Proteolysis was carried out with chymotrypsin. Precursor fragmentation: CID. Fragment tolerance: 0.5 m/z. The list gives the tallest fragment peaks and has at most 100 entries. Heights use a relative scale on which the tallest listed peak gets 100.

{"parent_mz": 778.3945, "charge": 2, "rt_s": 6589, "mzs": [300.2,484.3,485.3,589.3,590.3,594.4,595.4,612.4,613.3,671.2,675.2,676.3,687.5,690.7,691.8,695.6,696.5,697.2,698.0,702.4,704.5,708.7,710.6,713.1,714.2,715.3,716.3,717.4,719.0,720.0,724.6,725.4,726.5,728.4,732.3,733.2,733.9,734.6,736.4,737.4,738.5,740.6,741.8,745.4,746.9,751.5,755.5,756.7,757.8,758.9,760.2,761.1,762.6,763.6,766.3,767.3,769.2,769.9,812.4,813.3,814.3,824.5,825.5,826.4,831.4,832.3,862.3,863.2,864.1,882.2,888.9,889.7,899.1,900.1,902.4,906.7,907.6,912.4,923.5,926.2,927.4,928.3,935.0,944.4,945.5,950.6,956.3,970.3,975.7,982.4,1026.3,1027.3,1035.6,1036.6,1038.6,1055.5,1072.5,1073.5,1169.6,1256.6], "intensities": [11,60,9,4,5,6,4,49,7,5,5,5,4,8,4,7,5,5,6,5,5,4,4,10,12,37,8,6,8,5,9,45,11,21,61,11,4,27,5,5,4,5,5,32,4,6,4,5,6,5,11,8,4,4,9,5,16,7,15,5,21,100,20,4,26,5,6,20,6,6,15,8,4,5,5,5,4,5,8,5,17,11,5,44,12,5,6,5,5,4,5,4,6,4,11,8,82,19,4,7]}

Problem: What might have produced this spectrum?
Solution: NSNAMDVVLQPSPAL
Confidence: 99%
Lower-ranked matches: none

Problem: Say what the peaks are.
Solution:
300.2 y3
484.3 y5
485.3 y5 13C
594.4 y6-H2O
612.4 y6
613.3 y6 13C
714.2 b7-H2O
715.3 b7-NH3
716.3 b7-NH3 13C
725.4 y7
726.5 y7 13C
732.3 b7
733.2 b7 13C
814.3 b8-NH3
824.5 y8
825.5 y8 13C
831.4 b8
832.3 b8 13C
923.5 y9
927.4 b9-NH3
928.3 b9-NH3 13C
944.4 b9
945.5 b9 13C
1038.6 y10
1055.5 b10-NH3
1072.5 b10
1073.5 b10 13C
1256.6 b12

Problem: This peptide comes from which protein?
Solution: Lysosomal alpha-glucosidase (GAA, P10253), residues 314 to 328.